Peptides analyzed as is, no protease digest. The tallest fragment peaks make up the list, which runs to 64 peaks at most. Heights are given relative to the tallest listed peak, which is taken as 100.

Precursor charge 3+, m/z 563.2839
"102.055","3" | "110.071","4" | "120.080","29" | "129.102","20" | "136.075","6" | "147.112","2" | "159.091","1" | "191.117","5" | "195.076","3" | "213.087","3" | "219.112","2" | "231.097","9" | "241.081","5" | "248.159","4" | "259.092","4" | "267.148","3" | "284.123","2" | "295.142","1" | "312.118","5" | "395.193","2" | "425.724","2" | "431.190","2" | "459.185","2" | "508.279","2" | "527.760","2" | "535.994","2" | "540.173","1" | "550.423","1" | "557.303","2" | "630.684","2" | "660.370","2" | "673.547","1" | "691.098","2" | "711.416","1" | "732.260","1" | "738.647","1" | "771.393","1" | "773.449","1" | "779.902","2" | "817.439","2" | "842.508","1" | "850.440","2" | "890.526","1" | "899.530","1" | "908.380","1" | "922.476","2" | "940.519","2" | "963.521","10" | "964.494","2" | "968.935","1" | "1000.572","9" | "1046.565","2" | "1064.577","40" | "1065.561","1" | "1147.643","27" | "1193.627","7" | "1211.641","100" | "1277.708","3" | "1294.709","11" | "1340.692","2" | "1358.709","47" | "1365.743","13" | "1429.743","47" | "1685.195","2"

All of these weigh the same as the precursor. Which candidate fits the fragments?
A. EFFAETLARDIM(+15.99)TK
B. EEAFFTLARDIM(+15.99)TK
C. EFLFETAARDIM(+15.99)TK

B, i.e. EEAFFTLARDIM(+15.99)TK. The number of matched b and y ions is 10 for A, 13 for B and 7 for C.

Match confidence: confident, 99%
Explained peaks:
m/z 102.055: a1
m/z 120.080: Imm-F
m/z 129.102: y1-H2O
m/z 147.112: y1
m/z 191.117: int(AF-CO)
m/z 219.112: int(AF)
m/z 231.097: a2
m/z 241.081: b2-H2O
m/z 248.159: y2
m/z 259.092: b2
m/z 267.148: int(FF-CO)
m/z 295.142: int(FF)
m/z 312.118: b3-H2O
m/z 395.193: y3
m/z 425.724: y7^2+
m/z 459.185: b4-H2O
m/z 508.279: y4
m/z 779.902: y13^2+
m/z 850.440: y7
m/z 899.530: y8-CH4SO
m/z 963.521: y8
m/z 1000.572: y9-CH4SO
m/z 1046.565: y9-H2O
m/z 1064.577: y9
m/z 1147.643: y10-CH4SO
m/z 1193.627: y10-H2O
m/z 1211.641: y10
m/z 1294.709: y11-CH4SO
m/z 1340.692: y11-H2O
m/z 1358.709: y11
m/z 1365.743: y12-CH4SO
m/z 1429.743: y12